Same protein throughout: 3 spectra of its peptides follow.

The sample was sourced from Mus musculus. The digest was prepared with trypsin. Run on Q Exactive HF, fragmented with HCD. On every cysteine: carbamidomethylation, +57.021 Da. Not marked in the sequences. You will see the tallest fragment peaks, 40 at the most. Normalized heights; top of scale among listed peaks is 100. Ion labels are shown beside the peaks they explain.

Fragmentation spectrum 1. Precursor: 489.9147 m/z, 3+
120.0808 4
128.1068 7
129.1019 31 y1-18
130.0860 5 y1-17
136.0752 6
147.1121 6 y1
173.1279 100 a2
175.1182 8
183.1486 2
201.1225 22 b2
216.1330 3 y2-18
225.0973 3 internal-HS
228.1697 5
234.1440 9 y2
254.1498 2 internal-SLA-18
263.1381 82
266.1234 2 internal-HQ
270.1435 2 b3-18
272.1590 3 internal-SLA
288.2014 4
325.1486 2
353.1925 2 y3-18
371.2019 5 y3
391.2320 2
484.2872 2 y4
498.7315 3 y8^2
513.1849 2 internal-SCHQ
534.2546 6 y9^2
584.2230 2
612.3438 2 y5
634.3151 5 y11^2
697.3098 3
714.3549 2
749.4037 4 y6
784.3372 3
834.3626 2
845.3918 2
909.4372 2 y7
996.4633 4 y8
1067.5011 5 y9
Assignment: SISLASCHQLHSK, probability 99%

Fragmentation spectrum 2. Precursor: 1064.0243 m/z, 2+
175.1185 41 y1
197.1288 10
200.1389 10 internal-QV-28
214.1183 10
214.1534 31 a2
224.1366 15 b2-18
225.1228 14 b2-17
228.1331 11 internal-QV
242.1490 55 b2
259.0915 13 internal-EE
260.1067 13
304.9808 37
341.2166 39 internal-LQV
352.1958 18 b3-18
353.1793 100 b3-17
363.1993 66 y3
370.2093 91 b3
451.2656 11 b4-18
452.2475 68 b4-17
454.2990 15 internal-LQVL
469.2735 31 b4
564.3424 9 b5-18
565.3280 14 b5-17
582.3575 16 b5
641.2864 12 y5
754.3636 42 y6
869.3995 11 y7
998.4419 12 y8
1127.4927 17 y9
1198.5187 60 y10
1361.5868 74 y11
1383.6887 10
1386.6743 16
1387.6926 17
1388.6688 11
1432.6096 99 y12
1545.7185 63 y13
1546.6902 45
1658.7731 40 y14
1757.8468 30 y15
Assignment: QLQVLLAYAEEDIYDTSR, probability 99%

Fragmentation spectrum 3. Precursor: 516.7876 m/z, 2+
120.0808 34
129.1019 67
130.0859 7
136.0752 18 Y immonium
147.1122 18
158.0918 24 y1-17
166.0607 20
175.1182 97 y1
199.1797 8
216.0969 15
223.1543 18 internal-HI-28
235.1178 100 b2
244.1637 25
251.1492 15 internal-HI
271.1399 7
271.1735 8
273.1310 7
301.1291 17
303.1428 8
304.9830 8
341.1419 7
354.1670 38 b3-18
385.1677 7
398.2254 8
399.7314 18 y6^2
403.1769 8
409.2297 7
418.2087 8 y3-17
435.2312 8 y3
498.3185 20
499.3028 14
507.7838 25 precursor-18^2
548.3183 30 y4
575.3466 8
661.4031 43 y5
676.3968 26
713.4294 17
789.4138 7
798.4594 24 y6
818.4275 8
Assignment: HPHILPYR, probability 99%

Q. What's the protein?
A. Small subunit processome component 20 homolog (Utp20, Q5XG71).